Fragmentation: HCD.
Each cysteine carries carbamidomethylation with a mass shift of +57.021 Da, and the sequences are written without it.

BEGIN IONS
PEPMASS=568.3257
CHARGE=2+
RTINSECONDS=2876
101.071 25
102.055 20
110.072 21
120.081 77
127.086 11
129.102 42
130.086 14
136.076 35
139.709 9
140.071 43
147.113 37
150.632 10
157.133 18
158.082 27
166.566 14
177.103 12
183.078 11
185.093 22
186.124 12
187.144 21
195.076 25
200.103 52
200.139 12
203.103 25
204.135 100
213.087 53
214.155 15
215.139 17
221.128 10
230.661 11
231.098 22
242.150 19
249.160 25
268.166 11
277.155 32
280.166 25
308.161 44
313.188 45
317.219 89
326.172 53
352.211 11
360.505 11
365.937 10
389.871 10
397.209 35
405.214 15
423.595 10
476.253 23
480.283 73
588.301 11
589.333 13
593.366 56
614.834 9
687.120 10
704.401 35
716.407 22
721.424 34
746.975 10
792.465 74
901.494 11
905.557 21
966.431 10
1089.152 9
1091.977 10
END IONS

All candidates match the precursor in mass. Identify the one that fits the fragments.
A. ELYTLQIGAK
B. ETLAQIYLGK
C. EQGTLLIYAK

Candidate B, ETLAQIYLGK. Matched b and y ion counts: 1 for A, 8 for B and 1 for C.

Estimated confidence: 99%
Peak assignments:
ion	m/z
imm Q	101.071
a1	102.055
y1-H2O	129.102
y1-NH3	130.086
imm Y	136.076
y1	147.113
y2-H2O	186.124
internal TL-CO	187.144
internal AQ	200.103
a2	203.103
y2	204.135
b2-H2O	213.087
internal QI-CO	214.155
internal TL	215.139
b2	231.098
internal QI	242.150
internal IY-CO	249.160
internal IY	277.155
internal LAQ	313.188
y3	317.219
b3-H2O	326.172
b4-H2O	397.209
internal QIY	405.214
internal AQIY	476.253
y4	480.283
y5	593.366
y6-NH3	704.401
y6	721.424
y7	792.465